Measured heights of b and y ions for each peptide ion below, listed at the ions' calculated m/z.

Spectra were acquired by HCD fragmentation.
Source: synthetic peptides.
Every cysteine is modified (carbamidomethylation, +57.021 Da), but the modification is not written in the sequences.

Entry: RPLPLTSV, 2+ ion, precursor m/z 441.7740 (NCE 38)
m/z = 367.245; RelativeIntensity = 100; id = b3,
m/z = 205.118; RelativeIntensity = 57; id = y2,
m/z = 577.382; RelativeIntensity = 46; id = b5,
m/z = 118.086; RelativeIntensity = 38; id = y1,
m/z = 254.161; RelativeIntensity = 19; id = b2,
m/z = 678.430; RelativeIntensity = 16; id = b6,
m/z = 232.653; RelativeIntensity = 9; id = b4 2+,
m/z = 765.462; RelativeIntensity = 7; id = b7,
m/z = 464.298; RelativeIntensity = 6; id = b4,
m/z = 306.166; RelativeIntensity = 3; id = y3

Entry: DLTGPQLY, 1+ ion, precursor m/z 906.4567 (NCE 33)
m/z = 520.277; RelativeIntensity = 100; id = y4,
m/z = 612.299; RelativeIntensity = 44; id = b6,
m/z = 182.081; RelativeIntensity = 33; id = y1,
m/z = 725.383; RelativeIntensity = 33; id = b7,
m/z = 229.118; RelativeIntensity = 28; id = b2,
m/z = 577.298; RelativeIntensity = 28; id = y5,
m/z = 387.187; RelativeIntensity = 19; id = b4,
m/z = 330.166; RelativeIntensity = 16; id = b3,
m/z = 295.165; RelativeIntensity = 9; id = y2,
m/z = 423.224; RelativeIntensity = 9; id = y3,
m/z = 484.240; RelativeIntensity = 9; id = b5,
m/z = 678.346; RelativeIntensity = 9; id = y6

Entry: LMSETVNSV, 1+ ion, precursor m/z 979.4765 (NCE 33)
m/z = 245.132; RelativeIntensity = 100; id = b2,
m/z = 332.164; RelativeIntensity = 63; id = b3,
m/z = 562.254; RelativeIntensity = 38; id = b5,
m/z = 319.161; RelativeIntensity = 37; id = y3,
m/z = 461.206; RelativeIntensity = 29; id = b4,
m/z = 205.118; RelativeIntensity = 21; id = y2,
m/z = 661.323; RelativeIntensity = 16; id = b6,
m/z = 862.398; RelativeIntensity = 9; id = b8,
m/z = 775.365; RelativeIntensity = 6; id = b7,
m/z = 519.277; RelativeIntensity = 5; id = y5,
m/z = 418.230; RelativeIntensity = 4; id = y4,
m/z = 118.086; RelativeIntensity = 2; id = y1

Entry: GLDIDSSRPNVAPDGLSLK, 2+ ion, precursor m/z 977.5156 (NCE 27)
m/z = 517.334; RelativeIntensity = 100; id = y5,
m/z = 834.949; RelativeIntensity = 80; id = y16 2+,
m/z = 720.894; RelativeIntensity = 60; id = y14 2+,
m/z = 729.414; RelativeIntensity = 60; id = y7,
m/z = 1225.617; RelativeIntensity = 60; id = b12,
m/z = 1437.697; RelativeIntensity = 60; id = b14,
m/z = 347.229; RelativeIntensity = 40; id = y3,
m/z = 147.113; RelativeIntensity = 20; id = y1,
m/z = 260.197; RelativeIntensity = 20; id = y2,
m/z = 800.451; RelativeIntensity = 20; id = y8,
m/z = 844.416; RelativeIntensity = 20; id = b8,
m/z = 1154.580; RelativeIntensity = 20; id = b11

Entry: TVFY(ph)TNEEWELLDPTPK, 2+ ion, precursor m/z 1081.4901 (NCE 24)
m/z = 557.293; RelativeIntensity = 100; id = y5,
m/z = 442.266; RelativeIntensity = 91; id = y4,
m/z = 981.432; RelativeIntensity = 54; id = y15 2+,
m/z = 1098.583; RelativeIntensity = 42; id = y9,
m/z = 912.504; RelativeIntensity = 38; id = y8,
m/z = 1227.626; RelativeIntensity = 37; id = y10,
m/z = 670.377; RelativeIntensity = 36; id = y6,
m/z = 591.221; RelativeIntensity = 34; id = b4,
m/z = 244.166; RelativeIntensity = 32; id = y2,
m/z = 783.461; RelativeIntensity = 31; id = y7,
m/z = 1571.759; RelativeIntensity = 28; id = y13,
m/z = 201.123; RelativeIntensity = 26; id = b2,
m/z = 1470.711; RelativeIntensity = 15; id = y12,
m/z = 348.192; RelativeIntensity = 12; id = b3,
m/z = 1356.668; RelativeIntensity = 12; id = y11,
m/z = 1064.397; RelativeIntensity = 11; id = b8,
m/z = 692.269; RelativeIntensity = 9; id = b5,
m/z = 1250.477; RelativeIntensity = 8; id = b9

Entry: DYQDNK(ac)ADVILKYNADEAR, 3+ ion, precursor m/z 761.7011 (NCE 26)
m/z = 938.974; RelativeIntensity = 100; id = y16 2+,
m/z = 739.386; RelativeIntensity = 47; id = y13 2+,
m/z = 1003.003; RelativeIntensity = 36; id = y17 2+,
m/z = 838.369; RelativeIntensity = 35; id = y7,
m/z = 881.460; RelativeIntensity = 35; id = y15 2+,
m/z = 824.439; RelativeIntensity = 22; id = y14 2+,
m/z = 279.098; RelativeIntensity = 21; id = b2,
m/z = 703.867; RelativeIntensity = 19; id = y12 2+,
m/z = 966.464; RelativeIntensity = 18; id = y8,
m/z = 675.306; RelativeIntensity = 17; id = y6,
m/z = 1079.548; RelativeIntensity = 17; id = y9,
m/z = 483.736; RelativeIntensity = 15; id = y8 2+,
m/z = 540.278; RelativeIntensity = 13; id = y9 2+,
m/z = 646.354; RelativeIntensity = 13; id = y11 2+,
m/z = 596.820; RelativeIntensity = 12; id = y10 2+,
m/z = 246.156; RelativeIntensity = 10; id = y2,
m/z = 375.199; RelativeIntensity = 9; id = y3,
m/z = 407.156; RelativeIntensity = 9; id = b3,
m/z = 1192.632; RelativeIntensity = 9; id = y10,
m/z = 561.263; RelativeIntensity = 7; id = y5,
m/z = 806.332; RelativeIntensity = 6; id = b6,
m/z = 723.367; RelativeIntensity = 5; id = b12 2+,
m/z = 490.226; RelativeIntensity = 4; id = y4,
m/z = 1291.700; RelativeIntensity = 4; id = y11,
m/z = 1406.727; RelativeIntensity = 4; id = y12,
m/z = 175.119; RelativeIntensity = 3; id = y1,
m/z = 522.183; RelativeIntensity = 3; id = b4,
m/z = 1477.765; RelativeIntensity = 3; id = y13,
m/z = 636.226; RelativeIntensity = 2; id = b5,
m/z = 1091.464; RelativeIntensity = 2; id = b9

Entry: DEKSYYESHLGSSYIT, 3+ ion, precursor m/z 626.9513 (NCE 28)
m/z = 120.066; RelativeIntensity = 100; id = y1,
m/z = 823.852; RelativeIntensity = 49; id = b14 2+,
m/z = 742.320; RelativeIntensity = 40; id = b13 2+,
m/z = 233.150; RelativeIntensity = 17; id = y2,
m/z = 880.394; RelativeIntensity = 15; id = b15 2+,
m/z = 698.804; RelativeIntensity = 14; id = b12 2+,
m/z = 570.236; RelativeIntensity = 9; id = b9 2+,
m/z = 655.288; RelativeIntensity = 8; id = b11 2+,
m/z = 245.077; RelativeIntensity = 6; id = b2,
m/z = 373.172; RelativeIntensity = 5; id = b3,
m/z = 460.204; RelativeIntensity = 5; id = b4,
m/z = 623.267; RelativeIntensity = 4; id = b5,
m/z = 786.330; RelativeIntensity = 4; id = b6,
m/z = 915.373; RelativeIntensity = 3; id = b7,
m/z = 1002.405; RelativeIntensity = 2; id = b8,
m/z = 1139.464; RelativeIntensity = 2; id = b9

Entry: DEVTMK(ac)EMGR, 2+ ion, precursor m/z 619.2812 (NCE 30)
m/z = 894.417; RelativeIntensity = 100; id = y7,
m/z = 245.077; RelativeIntensity = 76; id = b2,
m/z = 793.370; RelativeIntensity = 40; id = y6,
m/z = 662.329; RelativeIntensity = 37; id = y5,
m/z = 993.486; RelativeIntensity = 23; id = y8,
m/z = 492.223; RelativeIntensity = 19; id = y4,
m/z = 344.145; RelativeIntensity = 13; id = b3,
m/z = 363.181; RelativeIntensity = 10; id = y3,
m/z = 445.193; RelativeIntensity = 9; id = b4,
m/z = 232.140; RelativeIntensity = 8; id = y2,
m/z = 397.188; RelativeIntensity = 8; id = y6 2+,
m/z = 447.712; RelativeIntensity = 8; id = y7 2+,
m/z = 497.246; RelativeIntensity = 5; id = y8 2+,
m/z = 175.119; RelativeIntensity = 4; id = y1,
m/z = 331.668; RelativeIntensity = 2; id = y5 2+